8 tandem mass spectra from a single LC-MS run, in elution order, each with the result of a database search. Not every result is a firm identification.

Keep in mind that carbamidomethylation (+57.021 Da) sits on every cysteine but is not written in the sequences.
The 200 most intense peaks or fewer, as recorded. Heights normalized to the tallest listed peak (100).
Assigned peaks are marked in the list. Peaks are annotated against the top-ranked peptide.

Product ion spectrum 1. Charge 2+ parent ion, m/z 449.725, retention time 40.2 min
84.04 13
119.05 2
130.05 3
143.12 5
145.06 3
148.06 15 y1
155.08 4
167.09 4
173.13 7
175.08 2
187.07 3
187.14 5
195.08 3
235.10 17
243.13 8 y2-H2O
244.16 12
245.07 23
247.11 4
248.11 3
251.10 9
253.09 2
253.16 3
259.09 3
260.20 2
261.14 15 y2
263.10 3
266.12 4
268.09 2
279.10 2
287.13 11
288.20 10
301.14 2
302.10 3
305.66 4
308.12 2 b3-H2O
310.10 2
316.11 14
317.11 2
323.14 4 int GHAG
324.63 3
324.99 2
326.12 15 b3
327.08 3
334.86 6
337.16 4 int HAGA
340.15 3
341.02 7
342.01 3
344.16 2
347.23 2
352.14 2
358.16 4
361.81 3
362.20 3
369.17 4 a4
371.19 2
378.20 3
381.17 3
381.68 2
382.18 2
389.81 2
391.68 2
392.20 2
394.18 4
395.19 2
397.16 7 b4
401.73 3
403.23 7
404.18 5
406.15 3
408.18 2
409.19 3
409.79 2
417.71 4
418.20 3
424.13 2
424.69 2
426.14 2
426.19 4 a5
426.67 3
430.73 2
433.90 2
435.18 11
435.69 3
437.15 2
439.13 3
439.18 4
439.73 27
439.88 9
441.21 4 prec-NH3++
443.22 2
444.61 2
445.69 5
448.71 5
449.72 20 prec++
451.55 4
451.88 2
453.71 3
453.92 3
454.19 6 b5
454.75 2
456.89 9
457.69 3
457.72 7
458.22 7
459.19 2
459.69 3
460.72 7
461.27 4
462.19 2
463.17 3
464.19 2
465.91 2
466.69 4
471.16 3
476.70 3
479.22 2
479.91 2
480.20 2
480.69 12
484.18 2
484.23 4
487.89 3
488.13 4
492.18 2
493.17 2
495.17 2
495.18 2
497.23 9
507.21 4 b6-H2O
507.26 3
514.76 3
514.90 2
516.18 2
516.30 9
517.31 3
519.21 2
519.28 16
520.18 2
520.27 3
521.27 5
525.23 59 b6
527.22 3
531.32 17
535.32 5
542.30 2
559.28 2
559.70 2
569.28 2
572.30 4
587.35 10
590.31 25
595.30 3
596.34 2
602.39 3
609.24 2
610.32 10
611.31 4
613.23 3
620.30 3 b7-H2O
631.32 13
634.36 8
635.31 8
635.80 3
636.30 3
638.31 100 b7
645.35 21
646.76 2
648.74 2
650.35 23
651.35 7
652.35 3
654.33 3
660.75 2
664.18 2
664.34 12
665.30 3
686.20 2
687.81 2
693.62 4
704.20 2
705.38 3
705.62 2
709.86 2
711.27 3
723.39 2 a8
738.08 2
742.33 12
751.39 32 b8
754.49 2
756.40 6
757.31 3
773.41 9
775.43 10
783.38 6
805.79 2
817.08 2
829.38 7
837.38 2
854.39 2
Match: MGHAGAIIE - confident, 98%
Termini: one end was not made by the enzyme
Residues the ladder does not order: M1-H3

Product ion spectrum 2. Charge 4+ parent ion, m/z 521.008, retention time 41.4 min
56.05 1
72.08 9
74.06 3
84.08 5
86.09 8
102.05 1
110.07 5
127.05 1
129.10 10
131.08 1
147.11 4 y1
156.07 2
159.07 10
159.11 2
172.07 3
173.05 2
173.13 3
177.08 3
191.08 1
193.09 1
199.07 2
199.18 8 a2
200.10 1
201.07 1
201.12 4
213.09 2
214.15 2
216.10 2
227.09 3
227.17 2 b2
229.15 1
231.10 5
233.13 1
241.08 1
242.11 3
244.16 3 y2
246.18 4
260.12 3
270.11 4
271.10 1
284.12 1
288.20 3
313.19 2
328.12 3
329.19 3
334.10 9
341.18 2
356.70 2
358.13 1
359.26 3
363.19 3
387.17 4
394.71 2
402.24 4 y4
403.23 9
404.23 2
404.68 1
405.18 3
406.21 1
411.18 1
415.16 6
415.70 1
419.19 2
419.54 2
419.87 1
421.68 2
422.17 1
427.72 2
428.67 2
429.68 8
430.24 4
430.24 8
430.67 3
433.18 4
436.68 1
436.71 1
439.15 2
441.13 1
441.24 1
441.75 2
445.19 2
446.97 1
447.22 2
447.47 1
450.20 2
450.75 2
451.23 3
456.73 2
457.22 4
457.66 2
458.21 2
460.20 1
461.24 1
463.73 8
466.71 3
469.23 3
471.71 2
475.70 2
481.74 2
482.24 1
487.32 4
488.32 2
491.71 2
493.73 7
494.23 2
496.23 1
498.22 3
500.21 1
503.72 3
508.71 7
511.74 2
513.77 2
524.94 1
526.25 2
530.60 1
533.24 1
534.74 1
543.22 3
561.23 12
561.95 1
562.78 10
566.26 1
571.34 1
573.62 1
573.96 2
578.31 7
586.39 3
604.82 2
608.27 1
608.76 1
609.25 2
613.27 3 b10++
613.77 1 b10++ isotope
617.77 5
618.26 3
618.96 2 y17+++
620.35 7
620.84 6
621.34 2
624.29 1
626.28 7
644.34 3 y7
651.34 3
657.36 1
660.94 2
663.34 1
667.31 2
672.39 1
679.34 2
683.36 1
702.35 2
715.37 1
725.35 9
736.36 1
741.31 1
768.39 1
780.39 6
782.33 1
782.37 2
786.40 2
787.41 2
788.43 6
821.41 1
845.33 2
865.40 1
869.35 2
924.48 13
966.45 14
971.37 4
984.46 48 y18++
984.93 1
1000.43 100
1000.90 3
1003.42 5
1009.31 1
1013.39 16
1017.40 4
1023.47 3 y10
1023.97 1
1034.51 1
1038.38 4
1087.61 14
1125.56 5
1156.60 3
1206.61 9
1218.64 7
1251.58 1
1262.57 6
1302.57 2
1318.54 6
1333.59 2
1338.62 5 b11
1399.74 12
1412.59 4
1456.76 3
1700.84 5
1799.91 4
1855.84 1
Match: ILHHNTDQVELVGGQSAPK with a calcium ion in place of two protons (+37.947 Da); the site is not settled - doubtful, 35%

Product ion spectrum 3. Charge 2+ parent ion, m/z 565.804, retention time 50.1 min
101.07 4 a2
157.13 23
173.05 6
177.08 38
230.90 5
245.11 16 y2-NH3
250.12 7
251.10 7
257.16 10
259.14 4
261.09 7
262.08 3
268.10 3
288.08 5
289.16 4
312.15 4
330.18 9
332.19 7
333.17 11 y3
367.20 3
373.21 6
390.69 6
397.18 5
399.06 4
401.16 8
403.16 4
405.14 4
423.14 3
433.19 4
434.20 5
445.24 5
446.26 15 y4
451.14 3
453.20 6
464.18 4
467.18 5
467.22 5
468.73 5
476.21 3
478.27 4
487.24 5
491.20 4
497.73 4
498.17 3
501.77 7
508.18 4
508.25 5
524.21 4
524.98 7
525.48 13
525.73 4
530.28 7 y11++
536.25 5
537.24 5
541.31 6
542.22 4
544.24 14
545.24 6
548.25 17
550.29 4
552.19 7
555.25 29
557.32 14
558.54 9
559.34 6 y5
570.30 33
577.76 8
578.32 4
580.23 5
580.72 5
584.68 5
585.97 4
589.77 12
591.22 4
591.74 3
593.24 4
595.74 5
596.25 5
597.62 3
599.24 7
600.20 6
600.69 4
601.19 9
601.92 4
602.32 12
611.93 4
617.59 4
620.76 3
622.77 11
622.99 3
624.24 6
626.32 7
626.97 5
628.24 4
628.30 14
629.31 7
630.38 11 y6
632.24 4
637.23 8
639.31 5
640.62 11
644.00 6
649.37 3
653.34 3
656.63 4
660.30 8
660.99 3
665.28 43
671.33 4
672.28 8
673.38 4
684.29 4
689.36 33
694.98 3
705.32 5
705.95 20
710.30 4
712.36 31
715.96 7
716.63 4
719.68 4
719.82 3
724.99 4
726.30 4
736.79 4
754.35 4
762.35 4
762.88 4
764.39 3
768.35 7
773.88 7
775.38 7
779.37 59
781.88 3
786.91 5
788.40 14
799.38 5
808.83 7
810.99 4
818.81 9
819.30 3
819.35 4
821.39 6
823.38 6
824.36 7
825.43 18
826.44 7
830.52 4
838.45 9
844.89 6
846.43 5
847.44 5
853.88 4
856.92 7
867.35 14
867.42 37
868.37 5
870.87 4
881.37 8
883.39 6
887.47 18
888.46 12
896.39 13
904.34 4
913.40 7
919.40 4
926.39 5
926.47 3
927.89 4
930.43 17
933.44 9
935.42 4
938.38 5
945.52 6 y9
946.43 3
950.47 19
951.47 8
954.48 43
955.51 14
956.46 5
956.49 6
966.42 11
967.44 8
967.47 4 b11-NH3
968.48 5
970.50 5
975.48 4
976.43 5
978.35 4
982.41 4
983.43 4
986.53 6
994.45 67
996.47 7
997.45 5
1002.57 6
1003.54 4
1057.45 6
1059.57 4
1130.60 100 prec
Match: AGGN[Deamidated]SLAIIADK - fairly confident, 85%
Residues the ladder does not order: N4-L6, A10-K12

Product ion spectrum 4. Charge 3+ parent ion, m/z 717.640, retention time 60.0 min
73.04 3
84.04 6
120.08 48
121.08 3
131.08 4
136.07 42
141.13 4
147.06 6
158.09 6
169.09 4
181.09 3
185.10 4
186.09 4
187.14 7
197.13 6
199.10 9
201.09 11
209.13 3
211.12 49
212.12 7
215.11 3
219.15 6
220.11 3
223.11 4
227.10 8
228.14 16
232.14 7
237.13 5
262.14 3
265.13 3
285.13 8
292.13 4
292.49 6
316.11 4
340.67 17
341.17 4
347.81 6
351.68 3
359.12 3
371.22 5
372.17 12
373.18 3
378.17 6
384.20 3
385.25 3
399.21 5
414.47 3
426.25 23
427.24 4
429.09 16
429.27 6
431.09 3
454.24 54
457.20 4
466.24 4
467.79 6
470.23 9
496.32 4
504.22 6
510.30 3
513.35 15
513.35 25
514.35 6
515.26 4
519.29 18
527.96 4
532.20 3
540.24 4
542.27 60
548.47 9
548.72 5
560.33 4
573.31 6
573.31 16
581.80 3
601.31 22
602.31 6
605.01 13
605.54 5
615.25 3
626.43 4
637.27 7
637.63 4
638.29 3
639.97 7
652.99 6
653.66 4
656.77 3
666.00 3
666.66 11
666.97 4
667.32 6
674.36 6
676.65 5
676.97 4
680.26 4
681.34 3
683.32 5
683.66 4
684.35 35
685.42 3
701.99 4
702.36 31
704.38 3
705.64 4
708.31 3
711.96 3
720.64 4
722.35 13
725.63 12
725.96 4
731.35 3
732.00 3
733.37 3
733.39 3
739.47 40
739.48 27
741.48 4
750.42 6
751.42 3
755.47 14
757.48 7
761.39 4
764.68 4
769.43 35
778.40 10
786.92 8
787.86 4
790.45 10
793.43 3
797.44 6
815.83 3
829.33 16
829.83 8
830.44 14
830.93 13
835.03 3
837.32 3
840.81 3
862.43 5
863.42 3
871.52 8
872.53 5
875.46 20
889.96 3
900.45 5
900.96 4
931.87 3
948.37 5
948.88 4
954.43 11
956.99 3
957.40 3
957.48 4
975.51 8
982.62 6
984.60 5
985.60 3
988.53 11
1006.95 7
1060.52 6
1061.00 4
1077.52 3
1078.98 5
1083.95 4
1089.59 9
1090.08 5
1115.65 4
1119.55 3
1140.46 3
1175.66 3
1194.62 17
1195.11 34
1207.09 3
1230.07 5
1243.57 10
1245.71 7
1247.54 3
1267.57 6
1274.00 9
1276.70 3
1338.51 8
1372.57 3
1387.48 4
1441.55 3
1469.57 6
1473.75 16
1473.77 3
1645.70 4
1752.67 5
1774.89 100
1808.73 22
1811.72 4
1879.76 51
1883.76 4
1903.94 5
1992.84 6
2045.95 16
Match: no reliable match

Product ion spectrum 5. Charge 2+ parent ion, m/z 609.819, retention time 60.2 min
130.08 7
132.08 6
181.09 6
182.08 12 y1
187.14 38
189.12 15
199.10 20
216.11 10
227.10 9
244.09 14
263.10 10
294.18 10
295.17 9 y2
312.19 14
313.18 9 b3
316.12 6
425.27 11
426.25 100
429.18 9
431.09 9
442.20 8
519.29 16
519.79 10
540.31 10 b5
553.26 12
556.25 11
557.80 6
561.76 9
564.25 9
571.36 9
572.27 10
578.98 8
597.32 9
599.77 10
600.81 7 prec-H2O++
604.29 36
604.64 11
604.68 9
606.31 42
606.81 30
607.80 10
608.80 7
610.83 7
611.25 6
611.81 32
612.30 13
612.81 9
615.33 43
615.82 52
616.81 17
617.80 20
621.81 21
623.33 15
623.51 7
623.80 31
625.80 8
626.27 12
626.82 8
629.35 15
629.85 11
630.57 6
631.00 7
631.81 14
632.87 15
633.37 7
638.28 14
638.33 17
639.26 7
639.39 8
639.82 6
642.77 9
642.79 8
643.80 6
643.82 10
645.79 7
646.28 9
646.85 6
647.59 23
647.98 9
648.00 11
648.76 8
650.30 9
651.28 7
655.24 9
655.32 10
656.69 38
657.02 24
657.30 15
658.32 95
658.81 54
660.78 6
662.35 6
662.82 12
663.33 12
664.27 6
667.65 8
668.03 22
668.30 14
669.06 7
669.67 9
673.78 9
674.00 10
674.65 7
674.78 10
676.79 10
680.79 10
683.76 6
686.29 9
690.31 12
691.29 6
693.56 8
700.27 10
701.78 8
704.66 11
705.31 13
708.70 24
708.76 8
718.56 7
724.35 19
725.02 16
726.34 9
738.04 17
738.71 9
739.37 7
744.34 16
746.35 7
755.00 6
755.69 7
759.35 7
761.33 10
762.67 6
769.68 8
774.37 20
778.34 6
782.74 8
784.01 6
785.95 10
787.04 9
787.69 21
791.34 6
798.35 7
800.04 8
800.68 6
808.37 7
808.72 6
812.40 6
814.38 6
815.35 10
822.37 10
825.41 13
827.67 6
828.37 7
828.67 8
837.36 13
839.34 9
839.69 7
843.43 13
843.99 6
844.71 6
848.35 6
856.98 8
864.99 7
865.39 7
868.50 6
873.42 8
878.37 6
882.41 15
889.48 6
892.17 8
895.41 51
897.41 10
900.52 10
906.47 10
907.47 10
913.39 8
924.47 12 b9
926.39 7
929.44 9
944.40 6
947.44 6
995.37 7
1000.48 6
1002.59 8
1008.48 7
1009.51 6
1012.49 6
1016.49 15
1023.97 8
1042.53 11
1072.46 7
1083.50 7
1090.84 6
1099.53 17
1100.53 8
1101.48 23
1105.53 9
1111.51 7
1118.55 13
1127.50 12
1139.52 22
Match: QALLNPEGTIY - tentative, 45%

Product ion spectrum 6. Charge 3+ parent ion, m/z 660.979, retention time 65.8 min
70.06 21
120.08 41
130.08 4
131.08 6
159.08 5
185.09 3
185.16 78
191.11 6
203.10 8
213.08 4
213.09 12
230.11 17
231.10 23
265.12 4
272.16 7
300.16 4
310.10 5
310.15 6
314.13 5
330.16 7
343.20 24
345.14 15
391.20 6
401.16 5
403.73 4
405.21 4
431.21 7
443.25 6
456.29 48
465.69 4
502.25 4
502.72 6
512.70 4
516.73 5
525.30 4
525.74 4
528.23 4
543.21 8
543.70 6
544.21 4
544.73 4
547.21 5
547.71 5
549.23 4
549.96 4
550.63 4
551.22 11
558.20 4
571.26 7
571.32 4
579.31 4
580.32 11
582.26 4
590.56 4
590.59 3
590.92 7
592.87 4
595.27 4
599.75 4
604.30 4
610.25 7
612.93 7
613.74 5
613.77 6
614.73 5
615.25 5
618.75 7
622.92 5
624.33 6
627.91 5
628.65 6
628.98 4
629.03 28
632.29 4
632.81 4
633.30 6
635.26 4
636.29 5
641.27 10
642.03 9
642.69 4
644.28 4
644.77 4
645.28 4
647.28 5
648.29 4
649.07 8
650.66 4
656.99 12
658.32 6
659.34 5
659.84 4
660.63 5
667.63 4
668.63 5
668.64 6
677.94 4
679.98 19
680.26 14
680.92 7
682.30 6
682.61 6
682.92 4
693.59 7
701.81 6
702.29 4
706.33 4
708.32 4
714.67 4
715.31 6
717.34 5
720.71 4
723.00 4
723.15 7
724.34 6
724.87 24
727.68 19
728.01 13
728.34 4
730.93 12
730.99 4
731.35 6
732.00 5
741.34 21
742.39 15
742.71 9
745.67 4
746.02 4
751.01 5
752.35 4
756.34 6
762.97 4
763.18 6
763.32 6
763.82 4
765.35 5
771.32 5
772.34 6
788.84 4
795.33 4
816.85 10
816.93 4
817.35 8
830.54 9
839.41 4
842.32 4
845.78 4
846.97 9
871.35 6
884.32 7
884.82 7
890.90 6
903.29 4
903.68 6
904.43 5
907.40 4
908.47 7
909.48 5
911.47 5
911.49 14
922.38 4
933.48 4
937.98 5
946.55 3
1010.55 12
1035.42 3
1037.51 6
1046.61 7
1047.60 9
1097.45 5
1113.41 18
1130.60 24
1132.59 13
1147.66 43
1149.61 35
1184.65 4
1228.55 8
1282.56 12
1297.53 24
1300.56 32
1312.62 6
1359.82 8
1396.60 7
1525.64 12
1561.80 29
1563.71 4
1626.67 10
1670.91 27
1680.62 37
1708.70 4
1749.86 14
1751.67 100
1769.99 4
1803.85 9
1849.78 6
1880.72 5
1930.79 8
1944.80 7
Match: unidentified

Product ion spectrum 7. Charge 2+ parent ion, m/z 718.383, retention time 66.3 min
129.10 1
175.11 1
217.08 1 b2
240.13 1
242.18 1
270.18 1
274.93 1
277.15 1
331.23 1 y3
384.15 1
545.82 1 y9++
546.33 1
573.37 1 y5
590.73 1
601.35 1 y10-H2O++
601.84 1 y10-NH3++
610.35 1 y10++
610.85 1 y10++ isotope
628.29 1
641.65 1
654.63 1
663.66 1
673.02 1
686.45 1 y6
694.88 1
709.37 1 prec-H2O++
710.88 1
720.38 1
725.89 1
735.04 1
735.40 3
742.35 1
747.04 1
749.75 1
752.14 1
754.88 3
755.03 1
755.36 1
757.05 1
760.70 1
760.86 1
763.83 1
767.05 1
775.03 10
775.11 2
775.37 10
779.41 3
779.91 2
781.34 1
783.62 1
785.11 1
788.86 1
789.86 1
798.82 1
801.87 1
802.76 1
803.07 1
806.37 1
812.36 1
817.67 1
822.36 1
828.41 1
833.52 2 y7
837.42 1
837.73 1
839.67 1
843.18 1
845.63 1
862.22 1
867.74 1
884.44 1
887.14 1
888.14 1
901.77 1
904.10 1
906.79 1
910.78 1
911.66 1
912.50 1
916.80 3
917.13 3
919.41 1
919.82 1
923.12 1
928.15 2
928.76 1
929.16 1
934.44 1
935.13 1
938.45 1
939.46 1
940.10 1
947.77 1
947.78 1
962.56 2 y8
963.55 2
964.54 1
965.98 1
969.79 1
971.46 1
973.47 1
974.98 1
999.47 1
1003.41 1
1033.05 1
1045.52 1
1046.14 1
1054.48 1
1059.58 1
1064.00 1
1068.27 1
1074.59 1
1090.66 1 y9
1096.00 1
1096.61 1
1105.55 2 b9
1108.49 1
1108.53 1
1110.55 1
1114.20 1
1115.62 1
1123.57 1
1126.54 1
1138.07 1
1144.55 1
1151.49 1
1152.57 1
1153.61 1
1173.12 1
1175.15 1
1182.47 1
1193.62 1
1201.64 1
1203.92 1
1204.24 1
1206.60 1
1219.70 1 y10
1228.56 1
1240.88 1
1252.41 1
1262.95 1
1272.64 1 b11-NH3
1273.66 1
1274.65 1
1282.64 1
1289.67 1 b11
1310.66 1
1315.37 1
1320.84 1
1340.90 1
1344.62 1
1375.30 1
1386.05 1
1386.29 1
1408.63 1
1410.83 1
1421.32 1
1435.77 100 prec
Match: TDEKEFIIELAK - leaning, 80%

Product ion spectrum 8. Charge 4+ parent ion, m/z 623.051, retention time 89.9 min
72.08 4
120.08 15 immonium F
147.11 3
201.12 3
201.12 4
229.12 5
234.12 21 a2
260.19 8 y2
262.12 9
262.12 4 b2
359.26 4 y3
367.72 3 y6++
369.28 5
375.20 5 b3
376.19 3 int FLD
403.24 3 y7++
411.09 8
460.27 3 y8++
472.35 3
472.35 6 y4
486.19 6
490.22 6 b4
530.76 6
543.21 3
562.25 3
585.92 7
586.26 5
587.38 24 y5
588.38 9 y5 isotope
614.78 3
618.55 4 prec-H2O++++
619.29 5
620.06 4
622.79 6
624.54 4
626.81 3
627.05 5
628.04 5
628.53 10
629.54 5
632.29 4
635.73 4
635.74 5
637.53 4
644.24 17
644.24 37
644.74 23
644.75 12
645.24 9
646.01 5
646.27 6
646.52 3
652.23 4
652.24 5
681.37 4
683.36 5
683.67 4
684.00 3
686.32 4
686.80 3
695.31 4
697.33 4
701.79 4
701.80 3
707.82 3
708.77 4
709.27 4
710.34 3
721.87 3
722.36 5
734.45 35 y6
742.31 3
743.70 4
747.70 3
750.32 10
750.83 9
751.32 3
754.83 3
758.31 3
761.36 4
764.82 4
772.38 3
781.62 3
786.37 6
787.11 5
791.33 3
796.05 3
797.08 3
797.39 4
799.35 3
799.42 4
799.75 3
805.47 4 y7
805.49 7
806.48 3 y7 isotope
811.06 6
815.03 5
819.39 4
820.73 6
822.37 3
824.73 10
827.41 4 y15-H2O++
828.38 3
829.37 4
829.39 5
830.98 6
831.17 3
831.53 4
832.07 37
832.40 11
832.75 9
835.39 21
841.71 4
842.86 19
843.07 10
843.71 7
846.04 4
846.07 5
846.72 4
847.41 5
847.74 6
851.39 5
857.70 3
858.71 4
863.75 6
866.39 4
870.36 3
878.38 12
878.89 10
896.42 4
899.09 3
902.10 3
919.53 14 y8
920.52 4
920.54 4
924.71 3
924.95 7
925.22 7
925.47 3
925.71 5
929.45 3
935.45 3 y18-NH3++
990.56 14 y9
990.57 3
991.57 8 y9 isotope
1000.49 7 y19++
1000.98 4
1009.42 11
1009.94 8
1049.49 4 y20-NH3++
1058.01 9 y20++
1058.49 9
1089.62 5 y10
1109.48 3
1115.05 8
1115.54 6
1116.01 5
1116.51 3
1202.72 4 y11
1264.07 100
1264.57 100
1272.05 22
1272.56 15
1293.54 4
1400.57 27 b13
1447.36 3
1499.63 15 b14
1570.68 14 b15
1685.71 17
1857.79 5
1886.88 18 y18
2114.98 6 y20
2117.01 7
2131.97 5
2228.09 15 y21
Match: NFLDLGGTDNSDIVANAFDLVLK and a calcium ion in place of two protons (+37.947 Da), position not fixed by the fragments - fairly confident, 90%

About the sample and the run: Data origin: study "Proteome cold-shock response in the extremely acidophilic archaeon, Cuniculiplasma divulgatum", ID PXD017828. Organism(s): Cuniculiplasma divulgatum. Recorded for this sample: strain: S5 (JCM 30642T); material: cells; medium: modified DSMZ medium 88. Cleaved with trypsin.